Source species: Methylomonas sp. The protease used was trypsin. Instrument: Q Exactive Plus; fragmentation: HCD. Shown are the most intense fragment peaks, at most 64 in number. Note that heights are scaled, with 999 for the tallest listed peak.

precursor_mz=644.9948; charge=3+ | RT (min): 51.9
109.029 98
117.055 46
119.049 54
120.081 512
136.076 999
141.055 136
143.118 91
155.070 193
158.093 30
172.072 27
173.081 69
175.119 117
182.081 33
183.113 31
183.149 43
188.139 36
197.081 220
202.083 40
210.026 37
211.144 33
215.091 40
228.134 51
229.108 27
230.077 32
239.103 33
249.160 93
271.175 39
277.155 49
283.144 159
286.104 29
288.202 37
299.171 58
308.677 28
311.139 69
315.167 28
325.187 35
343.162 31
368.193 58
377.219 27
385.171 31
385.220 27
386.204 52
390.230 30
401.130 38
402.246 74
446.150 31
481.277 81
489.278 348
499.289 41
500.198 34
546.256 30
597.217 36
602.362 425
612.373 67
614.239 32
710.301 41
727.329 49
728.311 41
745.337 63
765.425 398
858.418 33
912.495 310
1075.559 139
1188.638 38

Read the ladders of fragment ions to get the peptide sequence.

The precursor ion (m/z 644.9948, charge 3+) has a neutral mass of 1931.963 Da.

From a start of water plus a proton (19.018), the y ions read from the C-terminal end:
y1 175.119: +156.101 = R
y2 288.202: +113.083 = L/I
y3 402.246: +114.044 = N
y4 489.278: +87.032 = S
y5 602.362: +113.084 = L/I
y6 765.425: +163.063 = Y
y7 912.495: +147.070 = F
y8 1075.559: +163.064 = Y
y9 1188.638: +113.079 = L/I
The gap from the last y ion to the whole peptide (MH+) is 744.33, which corresponds to an open gap

In the b series, reading runs from the N-terminus and begins at a proton (1.007):
b2 228.134: +227.127 = possibly A + R, or L/I + N, or Q + V
b3 343.162: +115.028 = D
b 745.337: +402.175 = an open gap
b 858.418: +113.081 = L/I

Sequence with mass gaps: (227.127 Da)D(402.175 Da)LYFYLSNLR. L is written for L/I.

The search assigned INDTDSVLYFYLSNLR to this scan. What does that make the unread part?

227.127: IN, 227.127 by calculation
402.175: TDSV, 402.175 by calculation
Its calculated mass is 1931.963 Da, and the precursor gives 1931.963.

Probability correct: 0.99
Assignments: {"imm Y": 136.076, "imm F": 120.081, "y5": 602.362, "y6": 765.425, "y4": 489.278, "y7": 912.495, "internal YF-CO": 283.144, "y8": 1075.559, "y1": 175.119, "internal LY-CO": 249.160, "y3": 402.246, "internal YF": 311.139, "b7": 745.337, "b2": 228.134, "b7-H2O": 727.329, "internal LY": 277.155, "b7-NH3": 728.311, "internal SN": 202.083, "y2-NH3": 271.175, "y9": 1188.638, "y2": 288.202, "b8": 858.418, "internal ND": 230.077, "internal NDTD": 446.150, "b3": 343.162, "y1-NH3": 158.093, "a3": 315.167, "y3-NH3": 385.220}